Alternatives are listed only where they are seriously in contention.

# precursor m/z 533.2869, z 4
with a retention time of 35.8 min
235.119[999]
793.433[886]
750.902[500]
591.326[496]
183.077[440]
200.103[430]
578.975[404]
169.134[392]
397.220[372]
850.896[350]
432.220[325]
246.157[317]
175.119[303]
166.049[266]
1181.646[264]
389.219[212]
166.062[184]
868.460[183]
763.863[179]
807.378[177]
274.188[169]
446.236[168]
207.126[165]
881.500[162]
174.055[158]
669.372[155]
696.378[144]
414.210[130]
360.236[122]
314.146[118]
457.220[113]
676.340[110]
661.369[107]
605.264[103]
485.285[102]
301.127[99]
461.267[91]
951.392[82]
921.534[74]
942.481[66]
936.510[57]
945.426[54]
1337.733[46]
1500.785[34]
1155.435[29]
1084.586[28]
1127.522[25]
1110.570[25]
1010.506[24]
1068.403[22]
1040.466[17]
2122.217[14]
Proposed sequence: AQPVPHYGVPYKPHIAEAR - 99%
Formula: C99H148N28O25
Calculated mass: 2129.1170 Da
Mass error: +0.7 ppm
Explained intensity: 63%
Backbone bonds with an ion: 12 of 18
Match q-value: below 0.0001
Protein's organism: Mus musculus
Neutral mass: 2129.118 Da
Residues the ladder does not order: A1-Q2, P3-V4, P5-H6, G8-V9, H14-I15, A16-E17
Peaks accounted for:
y1	175.119
y2	246.157
y4	446.236
y6	696.378
y7	793.433
y7^2	397.220
y8	921.534
y8^2	461.267
y9	1084.586
y10	1181.646
y10^2	591.326
y12	1337.733
y12^2	669.372
y13	1500.785
y13^2	750.902
y15^3	578.975
b2	200.103
b2-17	183.077
int PH-28	207.126
int PH	235.119
int PYK	389.219
int HYGV	457.220

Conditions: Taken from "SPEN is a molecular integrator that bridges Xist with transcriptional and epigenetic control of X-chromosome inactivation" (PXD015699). The biological source of the sample is Mus musculus. Recorded for this sample: material: nuclear extract; extract: GFP-trap immunoprecipitate. Peptides were produced with trypsin as the protease. MS/MS on Q Exactive HF-X, fragmentation by HCD.